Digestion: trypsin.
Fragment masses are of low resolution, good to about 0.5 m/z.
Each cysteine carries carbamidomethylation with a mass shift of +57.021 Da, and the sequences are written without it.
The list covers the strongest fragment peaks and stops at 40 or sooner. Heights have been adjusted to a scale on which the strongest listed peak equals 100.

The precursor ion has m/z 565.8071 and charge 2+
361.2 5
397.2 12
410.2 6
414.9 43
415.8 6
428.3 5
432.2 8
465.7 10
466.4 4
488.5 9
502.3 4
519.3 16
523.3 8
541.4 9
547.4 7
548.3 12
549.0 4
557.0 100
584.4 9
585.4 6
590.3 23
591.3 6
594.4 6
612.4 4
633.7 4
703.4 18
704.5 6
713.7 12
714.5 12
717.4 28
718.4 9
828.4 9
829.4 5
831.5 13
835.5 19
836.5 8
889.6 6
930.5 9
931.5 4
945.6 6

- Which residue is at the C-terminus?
  Arginine (R).

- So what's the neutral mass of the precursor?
  The value is 1129.600 Da, the product of (m/z − 1.00728) and 2.

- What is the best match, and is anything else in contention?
  VTVGAIASAADR, 99%

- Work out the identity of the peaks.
  361.2: y3, 428.3: b5, 432.2: y4, 465.7: y10²⁺, 502.3: y5-NH3, 519.3: y5, 523.3: b6-H2O, 541.4: b6, 557.0: precursor-H2O²⁺, 584.4: a7, 590.3: y6, 591.3: y6 isotope, 594.4: b7-H2O, 612.4: b7, 703.4: y7, 704.5: y7 isotope, 831.5: y9, 930.5: y10, 931.5: y10 isotope

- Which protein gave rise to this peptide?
  Peptidase S9 prolyl oligopeptidase catalytic domain-containing protein (CHLRE_10g423300v5, A0A2K3D9C0), residues 448 to 459.